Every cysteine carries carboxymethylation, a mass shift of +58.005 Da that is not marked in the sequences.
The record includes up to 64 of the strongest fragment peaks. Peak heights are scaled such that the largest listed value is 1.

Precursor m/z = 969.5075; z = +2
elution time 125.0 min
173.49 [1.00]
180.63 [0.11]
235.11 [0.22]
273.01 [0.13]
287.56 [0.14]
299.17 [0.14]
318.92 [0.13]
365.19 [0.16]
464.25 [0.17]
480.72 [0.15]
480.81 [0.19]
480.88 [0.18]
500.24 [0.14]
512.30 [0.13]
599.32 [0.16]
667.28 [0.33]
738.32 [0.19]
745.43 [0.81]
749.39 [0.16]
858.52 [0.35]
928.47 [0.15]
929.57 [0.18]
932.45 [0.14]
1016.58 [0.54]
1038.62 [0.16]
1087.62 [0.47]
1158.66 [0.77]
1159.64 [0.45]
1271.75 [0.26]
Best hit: YAICSALAASALPALVMSK
Confidence: 99%
Mods: only the fixed ones | Chemical formula: C86H144N20O26S2 | Calculated mass: 1937.0002 Da | Error: +0.1 ppm | Bond coverage: 10 of 18 | Precursor neutral mass: 1937.000 Da | Residues the ladder does not order: Y1-A2, I3-A6, P13-L15, M17-K19
Annotation:
- 235.11: b2
- 365.19: y3
- 464.25: y4
- 667.28: b6
- 745.43: y7
- 858.52: y8
- 929.57: y9
- 1016.58: y10
- 1087.62: y11
- 1158.66: y12
- 1271.75: y13

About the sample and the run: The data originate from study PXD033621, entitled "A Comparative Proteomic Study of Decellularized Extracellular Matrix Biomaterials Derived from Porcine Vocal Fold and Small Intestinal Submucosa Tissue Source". Derived from Sus scrofa. Experimental condition: material: vocal fold; treatment: decellularized. The proteins were cleaved with trypsin. Note that the instrument was Orbitrap Fusion.